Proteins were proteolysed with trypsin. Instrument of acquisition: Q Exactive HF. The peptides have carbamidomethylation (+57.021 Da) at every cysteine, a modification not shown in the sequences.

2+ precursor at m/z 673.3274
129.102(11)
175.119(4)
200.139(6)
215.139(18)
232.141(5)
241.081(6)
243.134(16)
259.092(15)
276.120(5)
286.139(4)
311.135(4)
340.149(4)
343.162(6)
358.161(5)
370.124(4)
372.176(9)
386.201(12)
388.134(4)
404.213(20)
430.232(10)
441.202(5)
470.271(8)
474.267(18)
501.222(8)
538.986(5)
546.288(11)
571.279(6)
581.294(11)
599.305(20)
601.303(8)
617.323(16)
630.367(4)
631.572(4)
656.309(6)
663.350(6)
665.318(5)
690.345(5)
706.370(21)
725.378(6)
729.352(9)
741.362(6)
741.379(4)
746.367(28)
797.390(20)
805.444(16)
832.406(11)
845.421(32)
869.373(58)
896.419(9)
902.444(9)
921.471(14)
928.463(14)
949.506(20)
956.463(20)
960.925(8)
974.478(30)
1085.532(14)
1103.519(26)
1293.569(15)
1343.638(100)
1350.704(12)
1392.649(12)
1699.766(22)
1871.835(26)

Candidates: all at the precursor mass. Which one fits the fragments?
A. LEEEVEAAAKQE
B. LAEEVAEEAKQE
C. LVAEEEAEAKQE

A

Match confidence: 99%
Explained peaks: 215.139 a(2); 243.134 b(2); 259.092 y(2)-NH3; 276.120 y(2); 340.149 int EEV-H2O; 343.162 int EAAA; 358.161 int EEV; 370.124 int EEE-H2O; 372.176 b(3); 386.201 y(3)-H2O; 388.134 int EEE; 404.213 y(3); 501.222 b(4); 546.288 y(5); 617.323 y(6); 746.367 y(7); 956.463 y(9)-H2O; 974.478 y(9); 1103.519 y(10)